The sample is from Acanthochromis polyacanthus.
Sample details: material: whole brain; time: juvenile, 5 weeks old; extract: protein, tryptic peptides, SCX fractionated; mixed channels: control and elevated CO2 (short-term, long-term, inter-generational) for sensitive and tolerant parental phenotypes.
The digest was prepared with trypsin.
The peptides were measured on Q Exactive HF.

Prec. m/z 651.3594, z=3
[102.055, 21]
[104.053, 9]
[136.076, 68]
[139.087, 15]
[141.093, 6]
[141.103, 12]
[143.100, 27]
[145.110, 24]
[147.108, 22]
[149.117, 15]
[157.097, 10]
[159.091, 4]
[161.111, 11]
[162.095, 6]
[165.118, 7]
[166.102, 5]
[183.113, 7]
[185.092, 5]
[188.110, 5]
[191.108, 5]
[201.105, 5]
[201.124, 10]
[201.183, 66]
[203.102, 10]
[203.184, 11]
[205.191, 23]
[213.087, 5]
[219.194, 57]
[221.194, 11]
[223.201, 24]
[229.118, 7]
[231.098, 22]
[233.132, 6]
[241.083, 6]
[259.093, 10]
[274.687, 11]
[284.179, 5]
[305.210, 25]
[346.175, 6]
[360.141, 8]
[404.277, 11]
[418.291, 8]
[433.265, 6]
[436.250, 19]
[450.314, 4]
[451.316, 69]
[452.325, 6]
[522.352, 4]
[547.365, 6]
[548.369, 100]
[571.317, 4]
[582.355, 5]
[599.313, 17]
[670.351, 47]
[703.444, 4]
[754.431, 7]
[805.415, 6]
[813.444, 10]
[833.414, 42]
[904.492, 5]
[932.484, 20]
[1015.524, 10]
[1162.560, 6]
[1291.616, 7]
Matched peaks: 451.316 [y1 +K[iTRAQ8plex]] | 548.369 [y2 +P] | 274.687 [y2²⁺] | 436.250 [b1 +[iTRAQ8plex]-M] | 599.313 [b2 +Y] | 670.351 [b3 +A] | 833.414 [b4 +Y] | 932.484 [b5 +V] | 1162.560 [b7 +TE] | 1291.616 [b8 +E] | 1015.524 [b6-H2O] | 571.317 [a2] | 805.415 [a4] | 904.492 [a5] | 183.113 [internal VT-H2O] | 201.124 [internal VT] | 203.102 [internal TE-CO] | 213.087 [internal TE-H2O] | 231.098 [internal TE] | 241.083 [internal EE-H2O] | 259.093 [internal EE] | 360.141 [internal TEE] | 102.055 [immonium E] | 104.053 [immonium M] | 136.076 [immonium Y] | 305.210 [intact tag]
Shortlist:
  [iTRAQ8plex]-MYAYVTEELPK[iTRAQ8plex]	firm
Monoisotopic mass: 1951.0586 Da
Precursor mass error: -1.1 ppm
Backbone bonds with an ion: 9 of 10
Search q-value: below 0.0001
Protein: S-formylglutathione hydrolase (A0A3Q1EC95)
Observed mass: 1951.056 Da
Residues whose order the peaks leave open: T6-E7